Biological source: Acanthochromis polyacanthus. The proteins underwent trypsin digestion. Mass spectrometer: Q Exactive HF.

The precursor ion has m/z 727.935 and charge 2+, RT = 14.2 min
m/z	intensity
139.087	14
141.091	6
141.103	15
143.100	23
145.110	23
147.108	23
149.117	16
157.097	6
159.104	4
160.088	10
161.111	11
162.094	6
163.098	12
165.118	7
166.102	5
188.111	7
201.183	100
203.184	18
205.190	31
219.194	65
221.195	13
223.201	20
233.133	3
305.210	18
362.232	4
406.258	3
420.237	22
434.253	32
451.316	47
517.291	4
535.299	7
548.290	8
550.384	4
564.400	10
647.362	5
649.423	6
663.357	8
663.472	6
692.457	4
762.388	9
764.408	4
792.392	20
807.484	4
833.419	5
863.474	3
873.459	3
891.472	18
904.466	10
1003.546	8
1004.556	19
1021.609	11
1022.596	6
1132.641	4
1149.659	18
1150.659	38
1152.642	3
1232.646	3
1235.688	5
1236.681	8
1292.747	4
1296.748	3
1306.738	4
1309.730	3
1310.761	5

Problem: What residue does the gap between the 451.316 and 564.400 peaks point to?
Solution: Between the peaks lies a gap of 113.084, matching leucine or isoleucine (L/I), for which the residue mass is 113.084.

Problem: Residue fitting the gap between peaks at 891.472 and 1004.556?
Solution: The observed gap, 113.084, agrees with the residue mass of leucine or isoleucine (L/I), 113.084.

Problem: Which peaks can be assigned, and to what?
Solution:
y1 451.316
y2 564.400
y3 663.472
y6 1021.609
b1 434.253
b2 535.299
b3 663.357
b4 792.392
b5 891.472
b6 1004.556
b2-H2O 517.291
b5-H2O 873.459
a1 406.258
a4 764.408
a5 863.474
intact tag 305.210

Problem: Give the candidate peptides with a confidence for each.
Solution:
- [+304.2054]-ETQEVIK[+304.2054]: 0.99

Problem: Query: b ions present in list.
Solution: b1, b2, b3, b4, b5 and b6.

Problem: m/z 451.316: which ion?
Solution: m/z 451.316 is y1: the last residue (K), charge 1+.